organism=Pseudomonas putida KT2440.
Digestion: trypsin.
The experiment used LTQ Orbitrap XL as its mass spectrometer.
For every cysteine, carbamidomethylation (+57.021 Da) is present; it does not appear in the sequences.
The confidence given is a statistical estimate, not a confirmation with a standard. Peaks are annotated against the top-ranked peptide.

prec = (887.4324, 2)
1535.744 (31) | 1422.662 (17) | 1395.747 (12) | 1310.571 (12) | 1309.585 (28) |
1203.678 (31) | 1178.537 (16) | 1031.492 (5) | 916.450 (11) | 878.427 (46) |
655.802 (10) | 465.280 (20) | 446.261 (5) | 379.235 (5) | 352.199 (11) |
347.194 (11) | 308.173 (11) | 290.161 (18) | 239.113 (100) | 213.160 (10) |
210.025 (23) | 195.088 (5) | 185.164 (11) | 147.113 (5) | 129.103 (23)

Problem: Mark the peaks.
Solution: 129.103 y1-H2O, 147.113 y1, 239.113 b2, 347.194 y3, 352.199 b3, 446.261 y4, 465.280 b4, 655.802 b11-H2O++, 878.427 p-H2O++, 916.450 y8, 1031.492 y9, 1178.537 y10, 1309.585 y11, 1422.662 y12, 1535.744 y13

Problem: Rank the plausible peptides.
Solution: HTLLMFDAFHDVAEK
Certainty: near certain, 99%
Next best: -

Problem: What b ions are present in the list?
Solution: b2, b3 and b4.

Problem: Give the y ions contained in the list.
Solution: y1, y3, y4, y8, y9, y10, y11, y12 and y13.